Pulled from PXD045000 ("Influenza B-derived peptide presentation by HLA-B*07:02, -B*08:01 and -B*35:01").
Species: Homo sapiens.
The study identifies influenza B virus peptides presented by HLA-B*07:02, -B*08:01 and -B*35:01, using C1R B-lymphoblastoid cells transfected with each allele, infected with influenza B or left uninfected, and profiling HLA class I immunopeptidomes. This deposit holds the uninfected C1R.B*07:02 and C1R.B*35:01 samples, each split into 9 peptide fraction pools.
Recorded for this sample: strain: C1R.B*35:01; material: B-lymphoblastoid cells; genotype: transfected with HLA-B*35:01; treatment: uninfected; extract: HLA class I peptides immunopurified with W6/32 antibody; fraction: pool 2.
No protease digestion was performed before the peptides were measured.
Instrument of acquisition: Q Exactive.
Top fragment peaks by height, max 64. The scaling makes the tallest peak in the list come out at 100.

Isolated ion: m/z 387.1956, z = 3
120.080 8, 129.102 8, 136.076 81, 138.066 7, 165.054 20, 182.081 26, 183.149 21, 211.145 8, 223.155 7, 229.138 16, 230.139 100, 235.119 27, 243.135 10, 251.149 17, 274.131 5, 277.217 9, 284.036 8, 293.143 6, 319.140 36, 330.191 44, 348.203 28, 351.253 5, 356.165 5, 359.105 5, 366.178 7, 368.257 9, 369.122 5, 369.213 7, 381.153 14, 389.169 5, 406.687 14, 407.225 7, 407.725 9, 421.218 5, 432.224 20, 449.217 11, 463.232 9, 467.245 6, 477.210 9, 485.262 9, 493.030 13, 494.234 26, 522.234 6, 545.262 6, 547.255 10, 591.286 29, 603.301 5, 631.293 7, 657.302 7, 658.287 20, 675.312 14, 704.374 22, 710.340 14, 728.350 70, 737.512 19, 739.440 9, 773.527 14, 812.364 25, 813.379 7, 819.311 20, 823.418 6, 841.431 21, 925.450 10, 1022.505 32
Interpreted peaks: 182.081 = y1, 319.140 = y2, 432.224 = y3, 547.255 = y4, 274.131 = y4++, 675.312 = y5, 812.364 = y6, 406.687 = y6++, 925.450 = y7, 463.232 = y7++, 1022.505 = y8, 235.119 = b2, 348.203 = b3, 485.262 = b4, 243.135 = b4++, 728.350 = b6, 841.431 = b7, 421.218 = b7++, 657.302 = y5-H2O, 658.287 = y5-NH3, 330.191 = b3-H2O, 467.245 = b4-H2O, 710.340 = b6-H2O, 356.165 = b6-NH3++, 823.418 = b7-H2O, 183.149 = internal PL-CO, 211.145 = internal PL, 223.155 = internal LH-CO, 251.149 = internal LH, 366.178 = internal DLH, 381.153 = internal HQD, 494.234 = internal LHQD, 591.286 = internal PLHQD, 704.374 = internal PLHQDL, 136.076 = Y immonium
Candidates, best first:
* HPLHQDLHY (99%)
Mods: none; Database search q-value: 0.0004; Protein: Phytanoyl-CoA dioxygenase, peroxisomal (PHYH, O14832); Residues: 172-180; Measured neutral mass: 1158.565 Da